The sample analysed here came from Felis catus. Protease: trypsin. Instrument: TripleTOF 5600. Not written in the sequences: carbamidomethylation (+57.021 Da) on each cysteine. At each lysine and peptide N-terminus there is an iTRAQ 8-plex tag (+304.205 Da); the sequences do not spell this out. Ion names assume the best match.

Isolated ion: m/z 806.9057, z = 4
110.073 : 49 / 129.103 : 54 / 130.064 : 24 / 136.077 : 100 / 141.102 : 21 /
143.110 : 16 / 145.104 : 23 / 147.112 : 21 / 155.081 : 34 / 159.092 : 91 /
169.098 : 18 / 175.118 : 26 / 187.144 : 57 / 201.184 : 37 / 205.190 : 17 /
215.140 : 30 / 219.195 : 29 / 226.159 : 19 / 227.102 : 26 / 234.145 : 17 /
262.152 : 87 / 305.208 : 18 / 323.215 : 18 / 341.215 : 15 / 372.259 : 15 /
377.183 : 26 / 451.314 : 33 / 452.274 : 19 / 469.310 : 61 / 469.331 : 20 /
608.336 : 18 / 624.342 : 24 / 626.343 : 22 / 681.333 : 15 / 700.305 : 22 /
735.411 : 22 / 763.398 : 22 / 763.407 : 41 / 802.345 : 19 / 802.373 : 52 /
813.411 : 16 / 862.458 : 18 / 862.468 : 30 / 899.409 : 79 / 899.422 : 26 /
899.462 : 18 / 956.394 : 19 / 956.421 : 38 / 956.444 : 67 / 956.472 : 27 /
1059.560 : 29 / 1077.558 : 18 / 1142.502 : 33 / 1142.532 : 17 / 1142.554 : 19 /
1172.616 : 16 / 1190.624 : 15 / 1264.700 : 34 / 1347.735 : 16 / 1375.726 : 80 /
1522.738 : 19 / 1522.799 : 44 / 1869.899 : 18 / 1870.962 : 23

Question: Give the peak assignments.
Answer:
175.118  y1
262.152  y2
377.183  y3
802.373  y8
899.422  y9
956.444  y10
1142.532  y11
452.274  b1
626.343  b3
763.407  b4
862.468  b5
1077.558  b8
1190.624  b9
624.342  b10++
1375.726  b11
1522.799  b12
1870.962  b15
1522.738  y15-NH3
608.336  b3-H2O
1059.560  b8-H2O
1172.616  b9-H2O
735.411  a4
1347.735  a11
141.102  internal PA-CO
155.081  internal GP
169.098  internal PA
187.144  internal TL-CO
215.140  internal TL
110.073  imm H
136.077  imm Y
159.092  imm W

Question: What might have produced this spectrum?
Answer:
  FSSHVGGTLGQFYQGVLWGPPAAADDSR, probability 99%

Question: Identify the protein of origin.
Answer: Inter-alpha-trypsin inhibitor heavy chain 4 (ITIH4, A0ABI7XZM6), residues 925 to 952.

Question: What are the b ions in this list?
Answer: b1, b3, b4, b5, b8, b9, b10, b11, b12 and b15.